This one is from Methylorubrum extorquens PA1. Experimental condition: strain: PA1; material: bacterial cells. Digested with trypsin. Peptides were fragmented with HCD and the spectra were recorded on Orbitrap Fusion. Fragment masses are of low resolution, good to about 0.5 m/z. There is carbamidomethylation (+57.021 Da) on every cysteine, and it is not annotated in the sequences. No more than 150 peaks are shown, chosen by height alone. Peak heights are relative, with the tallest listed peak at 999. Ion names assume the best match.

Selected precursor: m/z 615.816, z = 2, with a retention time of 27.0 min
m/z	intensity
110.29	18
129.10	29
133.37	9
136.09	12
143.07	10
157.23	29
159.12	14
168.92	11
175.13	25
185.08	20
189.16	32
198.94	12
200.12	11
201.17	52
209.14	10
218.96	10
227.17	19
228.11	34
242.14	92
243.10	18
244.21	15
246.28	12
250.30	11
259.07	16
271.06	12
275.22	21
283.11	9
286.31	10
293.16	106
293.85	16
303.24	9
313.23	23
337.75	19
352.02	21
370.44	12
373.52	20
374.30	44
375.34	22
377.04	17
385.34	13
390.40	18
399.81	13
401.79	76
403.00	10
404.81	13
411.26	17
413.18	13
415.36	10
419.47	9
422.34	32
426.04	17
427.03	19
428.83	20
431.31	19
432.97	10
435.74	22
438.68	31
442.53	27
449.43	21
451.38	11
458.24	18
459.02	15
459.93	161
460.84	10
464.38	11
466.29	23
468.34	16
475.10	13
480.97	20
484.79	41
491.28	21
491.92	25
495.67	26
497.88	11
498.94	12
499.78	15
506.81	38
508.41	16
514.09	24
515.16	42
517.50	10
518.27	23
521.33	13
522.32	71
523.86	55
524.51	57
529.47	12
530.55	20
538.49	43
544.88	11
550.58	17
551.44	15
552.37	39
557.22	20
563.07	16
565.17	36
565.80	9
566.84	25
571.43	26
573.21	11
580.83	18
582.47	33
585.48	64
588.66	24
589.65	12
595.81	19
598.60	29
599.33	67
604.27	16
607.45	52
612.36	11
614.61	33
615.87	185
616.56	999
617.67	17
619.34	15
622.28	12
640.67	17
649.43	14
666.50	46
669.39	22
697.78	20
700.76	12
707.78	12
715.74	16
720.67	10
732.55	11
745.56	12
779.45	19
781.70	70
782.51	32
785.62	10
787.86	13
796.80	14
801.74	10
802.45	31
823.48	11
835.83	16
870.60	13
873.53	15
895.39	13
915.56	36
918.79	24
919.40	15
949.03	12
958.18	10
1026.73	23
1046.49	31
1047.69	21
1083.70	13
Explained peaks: y1 (175.13) | y6 (781.70) | y7++ (459.93) | y9 (1046.49) | y9++ (523.86) | b2 (185.08) | b3 (242.14) | b4 (313.23) | b8 (779.45) | imm. H (110.29) | imm. Y (136.09) | y6 iso1 (782.51)
Best candidate: ALGAHDTINYR
Match confidence: very high
PTMs: none; Formula: C53H83N17O17; Calculated mass: 1229.6153 Da; Explained intensity: 12%; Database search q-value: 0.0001; Measured neutral mass: 1229.617 Da; Residues the ladder does not order: A1-L2, D6-I8, N9-Y10